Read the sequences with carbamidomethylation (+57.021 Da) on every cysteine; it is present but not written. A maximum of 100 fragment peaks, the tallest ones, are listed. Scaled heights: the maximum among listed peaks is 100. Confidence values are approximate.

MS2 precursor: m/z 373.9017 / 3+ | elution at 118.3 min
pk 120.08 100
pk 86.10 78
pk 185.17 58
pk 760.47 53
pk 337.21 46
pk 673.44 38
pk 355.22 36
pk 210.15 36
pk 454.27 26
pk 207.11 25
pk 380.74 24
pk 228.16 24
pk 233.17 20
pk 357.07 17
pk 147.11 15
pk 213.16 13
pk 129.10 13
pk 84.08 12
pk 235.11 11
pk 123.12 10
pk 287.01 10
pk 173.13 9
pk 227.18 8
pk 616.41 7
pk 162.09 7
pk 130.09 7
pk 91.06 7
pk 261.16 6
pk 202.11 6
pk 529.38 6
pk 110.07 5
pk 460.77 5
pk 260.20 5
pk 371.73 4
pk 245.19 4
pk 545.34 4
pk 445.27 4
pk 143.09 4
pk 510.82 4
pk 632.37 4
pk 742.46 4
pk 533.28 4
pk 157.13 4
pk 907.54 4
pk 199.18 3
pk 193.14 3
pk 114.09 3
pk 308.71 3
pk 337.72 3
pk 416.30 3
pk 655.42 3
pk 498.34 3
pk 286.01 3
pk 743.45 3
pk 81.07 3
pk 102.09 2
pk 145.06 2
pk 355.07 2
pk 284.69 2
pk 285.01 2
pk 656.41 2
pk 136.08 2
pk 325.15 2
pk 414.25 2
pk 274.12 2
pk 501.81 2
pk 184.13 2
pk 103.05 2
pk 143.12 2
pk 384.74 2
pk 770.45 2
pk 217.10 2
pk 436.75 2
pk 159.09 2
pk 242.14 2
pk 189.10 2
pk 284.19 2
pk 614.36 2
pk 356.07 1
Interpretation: VLFSGSLRLK
Confidence in the match: confident
Lower-ranked matches: none
Molecular formula: C52H90N14O13 | Mass error: +1.9 ppm | Explained intensity: 65% | Backbone bonds with an ion: 9 of 9 | Protein match: Collagen triple helix repeat-containing protein 1 (CTHRC1, Q96CG8) | Location: 139-148
Peak assignments:
147.11	y1
260.20	y2
416.30	y3
529.38	y4
616.41	y5
308.71	y5^2
673.44	y6
760.47	y7
380.74	y7^2
907.54	y8
454.27	y8^2
510.82	y9^2
213.16	b2
129.10	y1-H2O
130.09	y1-NH3
655.42	y6-H2O
656.41	y6-NH3
742.46	y7-H2O
743.45	y7-NH3
371.73	y7-H2O^2
445.27	y8-H2O^2
501.81	y9-H2O^2
185.17	a2
145.06	int(SG)
207.11	int(FS-CO)
217.10	int(FS-H2O)
233.17	int(LF-CO)
235.11	int(FS)
261.16	int(LF)
414.25	int(GSLR)
84.08	immonium K-NH3
86.10	immonium L/I
120.08	immonium F

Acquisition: Source organism: Homo sapiens. Sample details: material: glioblastoma cell line cells. Precursors were fragmented using HCD.